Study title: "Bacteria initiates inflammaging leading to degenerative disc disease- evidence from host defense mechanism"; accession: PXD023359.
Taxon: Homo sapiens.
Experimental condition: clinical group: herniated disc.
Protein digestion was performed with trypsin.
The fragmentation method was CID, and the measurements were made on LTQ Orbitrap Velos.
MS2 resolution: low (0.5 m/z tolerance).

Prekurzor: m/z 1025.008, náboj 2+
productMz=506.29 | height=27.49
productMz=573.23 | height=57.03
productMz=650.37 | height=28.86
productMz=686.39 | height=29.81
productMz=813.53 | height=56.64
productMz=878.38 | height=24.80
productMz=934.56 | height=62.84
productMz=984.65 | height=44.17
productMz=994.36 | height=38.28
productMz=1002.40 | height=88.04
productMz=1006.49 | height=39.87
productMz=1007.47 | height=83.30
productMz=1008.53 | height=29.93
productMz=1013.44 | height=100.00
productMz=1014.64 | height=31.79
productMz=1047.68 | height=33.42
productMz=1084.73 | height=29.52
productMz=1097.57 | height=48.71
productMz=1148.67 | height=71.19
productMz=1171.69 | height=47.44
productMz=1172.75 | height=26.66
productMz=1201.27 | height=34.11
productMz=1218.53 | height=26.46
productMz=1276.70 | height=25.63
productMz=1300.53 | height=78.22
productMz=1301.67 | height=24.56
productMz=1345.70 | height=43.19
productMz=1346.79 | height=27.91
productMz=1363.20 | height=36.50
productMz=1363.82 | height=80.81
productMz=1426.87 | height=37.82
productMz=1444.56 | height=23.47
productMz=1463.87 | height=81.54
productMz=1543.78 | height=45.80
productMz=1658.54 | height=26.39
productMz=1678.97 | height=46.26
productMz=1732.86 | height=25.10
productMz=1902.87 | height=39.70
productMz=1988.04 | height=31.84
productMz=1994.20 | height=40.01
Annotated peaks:
m/z 506.29: y4
m/z 934.56: y8
m/z 1047.68: y9 +I
m/z 1148.67: y10 +T
m/z 1276.70: y11 +Q
m/z 1363.82: y12 +S
m/z 573.23: b5
m/z 686.39: b6 +I
m/z 1002.40: b9 +SQT
m/z 1444.56: b13
m/z 1543.78: b14 +V
m/z 1658.54: b15 +D
m/z 1902.87: b17 +MI
m/z 1097.57: b10-18
Call: [+57.0215]-DAEEAISQTIDTIVDMIK - fair
Precursor neutral mass: 2048.001 Da